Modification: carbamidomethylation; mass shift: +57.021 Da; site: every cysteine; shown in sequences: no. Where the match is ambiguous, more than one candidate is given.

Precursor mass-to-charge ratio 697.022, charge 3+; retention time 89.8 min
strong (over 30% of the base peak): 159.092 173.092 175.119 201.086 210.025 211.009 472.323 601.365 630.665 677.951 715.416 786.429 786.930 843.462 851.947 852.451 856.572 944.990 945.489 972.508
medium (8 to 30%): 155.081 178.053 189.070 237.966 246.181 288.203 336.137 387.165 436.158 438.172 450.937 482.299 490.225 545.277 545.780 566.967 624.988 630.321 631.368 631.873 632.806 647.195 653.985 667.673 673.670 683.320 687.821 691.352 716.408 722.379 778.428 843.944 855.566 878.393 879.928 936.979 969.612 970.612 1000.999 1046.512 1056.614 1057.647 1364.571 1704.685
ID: AEWMKRDTVEQNEALLR
Estimated confidence: high, 99%
PTMs: none; Chemical formula: C89H145N27O29S; Bond coverage: 11 of 16; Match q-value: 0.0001; Observed mass: 2088.044 Da; Residues the ladder does not order: A1-E2, R6-V9, A14-L15
Fragment annotation: 159.092 imm(W), 173.092 a2, 175.119 y1, 201.086 b2, 288.203 y2, 387.165 b3, 472.323 y4, 601.365 y5, 687.821 b11++, 722.379 y12++, 786.429 y13++, 786.930 y13++ M+1, 843.462 y7, 851.947 y14++, 852.451 y14++ M+1, 944.990 y15++, 945.489 y15++ M+1, 972.508 y8, 1000.999 y16-NH3++

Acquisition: Species in the dataset: Leishmania tarentolae and Trypanosoma cruzi cruzi. The protease here was trypsin. Acquisition instrument: Q Exactive.